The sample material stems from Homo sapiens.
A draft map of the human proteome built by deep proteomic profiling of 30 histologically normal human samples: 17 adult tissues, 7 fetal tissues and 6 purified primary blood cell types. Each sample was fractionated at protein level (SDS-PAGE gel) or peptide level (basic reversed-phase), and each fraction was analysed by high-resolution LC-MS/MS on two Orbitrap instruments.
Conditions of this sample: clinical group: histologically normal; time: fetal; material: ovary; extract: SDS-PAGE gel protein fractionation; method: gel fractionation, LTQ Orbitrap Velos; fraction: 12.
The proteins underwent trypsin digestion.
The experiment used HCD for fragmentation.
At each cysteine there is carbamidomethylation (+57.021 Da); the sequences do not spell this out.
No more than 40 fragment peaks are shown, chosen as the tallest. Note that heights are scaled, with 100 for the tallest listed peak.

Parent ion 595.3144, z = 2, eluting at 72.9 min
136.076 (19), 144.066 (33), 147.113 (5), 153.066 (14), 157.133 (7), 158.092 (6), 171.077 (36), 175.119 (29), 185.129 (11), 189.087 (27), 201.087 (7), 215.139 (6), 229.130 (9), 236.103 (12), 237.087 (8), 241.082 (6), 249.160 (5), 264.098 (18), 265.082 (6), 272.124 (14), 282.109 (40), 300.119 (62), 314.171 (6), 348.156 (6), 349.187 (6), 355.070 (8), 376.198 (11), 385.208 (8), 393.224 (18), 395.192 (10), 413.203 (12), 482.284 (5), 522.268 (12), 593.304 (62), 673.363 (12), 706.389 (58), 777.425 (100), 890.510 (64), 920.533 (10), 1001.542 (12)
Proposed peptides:
1) (ac)-EQLAIAEFAR (prob. 0.99)
Chemical formula: C53H84N14O17
Theoretical neutral mass: 1188.6139 Da
Error: +0.3 ppm
Explained intensity: 75%
Backbone bonds with an ion: 7 of 9
Protein match: T-complex protein 1 subunit alpha (TCP1, P17987)
Location: 434-443
Species: Homo sapiens
Order taken from the database: E1-Q2, F8-A9
Ion assignments: [(777.425, "y7"), (890.510, "y8"), (593.304, "y5"), (300.119, "b2"), (706.389, "y6"), (282.109, "b2-H2O"), (144.066, "a1"), (175.119, "y1"), (393.224, "y3"), (272.124, "a2"), (522.268, "y4"), (1001.542, "y9-NH3"), (413.203, "b3"), (376.198, "y3-NH3"), (185.129, "int(LA)"), (395.192, "b3-H2O"), (229.130, "y2-NH3"), (385.208, "a3"), (157.133, "int(LA-CO)"), (201.087, "int(AE)"), (348.156, "int(AEF)"), (158.092, "y1-NH3"), (314.171, "int(IAE)")]